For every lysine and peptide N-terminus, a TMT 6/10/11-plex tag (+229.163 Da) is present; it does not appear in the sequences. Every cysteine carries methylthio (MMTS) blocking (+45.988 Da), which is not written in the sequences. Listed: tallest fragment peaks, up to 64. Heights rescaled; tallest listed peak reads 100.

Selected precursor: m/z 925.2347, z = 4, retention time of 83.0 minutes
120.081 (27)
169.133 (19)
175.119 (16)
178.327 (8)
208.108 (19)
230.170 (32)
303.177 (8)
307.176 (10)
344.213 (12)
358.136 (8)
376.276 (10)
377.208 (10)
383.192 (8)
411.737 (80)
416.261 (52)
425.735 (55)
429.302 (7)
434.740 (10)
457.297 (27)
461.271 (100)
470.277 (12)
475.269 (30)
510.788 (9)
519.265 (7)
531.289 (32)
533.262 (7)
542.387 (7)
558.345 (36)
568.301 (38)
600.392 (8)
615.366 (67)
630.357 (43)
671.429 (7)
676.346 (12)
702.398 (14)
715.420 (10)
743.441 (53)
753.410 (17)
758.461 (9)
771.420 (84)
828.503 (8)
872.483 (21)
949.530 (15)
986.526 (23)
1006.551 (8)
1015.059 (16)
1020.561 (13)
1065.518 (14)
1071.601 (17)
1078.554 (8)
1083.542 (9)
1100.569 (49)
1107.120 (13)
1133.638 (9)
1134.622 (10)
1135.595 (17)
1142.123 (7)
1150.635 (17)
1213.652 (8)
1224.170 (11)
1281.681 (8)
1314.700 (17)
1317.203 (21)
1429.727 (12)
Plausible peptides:
#1 NITGSS[+79.9663]PVADFSAIKELDTLNNEIVDLQR [confident, 98%]
Mods: phosphorylation on S6
Molecular formula: C152[13C]8H264N39[15N]2O56P
Theoretical neutral mass: 3696.9017 Da
Share of listed intensity explained: 61%
Cleavages seen: 25 of 28
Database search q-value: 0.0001
Protein match: Epidermal growth factor receptor substrate 15 (Eps15, P42567)
Location: 319-347
Species: Mus musculus
Observed mass: 3696.910 Da
Interpreted peaks: immonium F = 120.081 | y1 = 175.119 | whole tag = 230.170 | y2 = 303.177 | b1 = 344.213 | internal-NNE = 358.136 | internal-PVAD = 383.192 | y3 = 416.261 | a2 = 429.302 | b2 = 457.297 | y4 = 531.289 | internal-AIK = 542.387 | b3 = 558.345 | internal-IKE = 600.392 | b4 = 615.366 | y5 = 630.357 | internal-AIKE = 671.429 | b5 = 702.398 | internal-KELD = 715.420 | y6 = 743.441 | b6-H3PO4 = 771.420 | y7 = 872.483 | y8 = 986.526 | y15-NH3^2 = 1006.551 | y15^2 = 1015.059 | b8 = 1065.518 | y16^2 = 1071.601 | b16^2 = 1078.554 | y9-NH3 = 1083.542 | y9 = 1100.569 | y17^2 = 1107.120 | y18-NH3^2 = 1142.123 | y18^2 = 1150.635 | y10 = 1213.652 | y19^2 = 1224.170 | y20^2 = 1281.681 | y11 = 1314.700 | y21^2 = 1317.203 | y12 = 1429.727

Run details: Taxon: Mus musculus. Tissue proteins extracted, trypsin digested, TMT 10-plex labeled and pooled; acetyl-lysine immunoaffinity enrichment, then TiO2 phosphopeptide enrichment of flow-through; 2D nanoLC-MS/MS on Dionex UltiMate 3000 with Orbitrap Fusion Lumos, MS2 quantification. Recorded for this sample: strain: C57BL/6J; material: quadriceps muscle; extract: TiO2 phosphopeptide enrichment (acetyl-lysine flow-through); sex: male; mixed groups: young, aged, aged + Corylin, pooled reference. Proteolysis was carried out with trypsin. Which instrument? Orbitrap Fusion Lumos.